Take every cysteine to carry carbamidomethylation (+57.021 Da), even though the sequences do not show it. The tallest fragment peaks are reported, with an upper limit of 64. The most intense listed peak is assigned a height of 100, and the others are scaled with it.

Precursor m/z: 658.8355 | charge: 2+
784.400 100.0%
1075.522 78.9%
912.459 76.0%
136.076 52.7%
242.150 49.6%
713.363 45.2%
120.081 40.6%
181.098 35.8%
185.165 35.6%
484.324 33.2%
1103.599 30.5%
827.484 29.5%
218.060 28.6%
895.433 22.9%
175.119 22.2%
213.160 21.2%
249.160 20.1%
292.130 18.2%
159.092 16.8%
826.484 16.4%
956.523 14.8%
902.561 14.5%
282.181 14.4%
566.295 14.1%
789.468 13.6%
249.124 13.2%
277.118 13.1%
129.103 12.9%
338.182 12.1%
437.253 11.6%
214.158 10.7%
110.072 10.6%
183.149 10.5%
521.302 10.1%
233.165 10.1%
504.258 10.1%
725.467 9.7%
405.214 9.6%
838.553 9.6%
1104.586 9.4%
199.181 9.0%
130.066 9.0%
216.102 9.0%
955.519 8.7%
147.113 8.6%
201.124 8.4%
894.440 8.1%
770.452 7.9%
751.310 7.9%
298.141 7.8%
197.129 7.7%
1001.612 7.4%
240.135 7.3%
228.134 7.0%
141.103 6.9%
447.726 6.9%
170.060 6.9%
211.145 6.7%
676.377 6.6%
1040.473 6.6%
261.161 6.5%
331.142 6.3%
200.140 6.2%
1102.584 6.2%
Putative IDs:
- GAIYQAFEVYR (99%)
PTMs: none
Molecular formula: C62H89N15O17
Monoisotopic mass: 1315.6561 Da
Precursor error: +0.3 ppm
Share of listed intensity explained: 51%
Bond coverage: 8 of 10
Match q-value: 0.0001
From protein: Meprin A, alpha (PABA peptide hydrolase), tandem duplicate 1 isoform X1 (mep1a.1, A0AC58I2X8)
Residues: 85-95
Observed mass: 1315.656 Da
Peak annotations:
mz,ion
175.12,y1
338.18,y2
437.25,y3
566.30,y4
713.36,y5
784.40,y6
912.46,y7
1075.52,y8
242.15,b3
405.21,b4
894.44,y7-H2O
895.43,y7-NH3
447.73,y7-H2O++
214.16,a3
249.12,int(FE-CO)
277.12,int(FE)
292.13,int(YQ)
120.08,Imm-F
136.08,Imm-Y
Another precursor seems to contribute: VIFEGGIDPVLR, charge 2, m/z 657.87; its peaks: b2 213.16, y4 484.32, y8 826.48, y9 955.52, y10 1102.58

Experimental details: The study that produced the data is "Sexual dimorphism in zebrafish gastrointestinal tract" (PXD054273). The origin of the sample is Danio rerio. Conditions of this sample: material: gastrointestinal tract. Proteolytic enzyme: trypsin. Acquired on Q Exactive HF with HCD.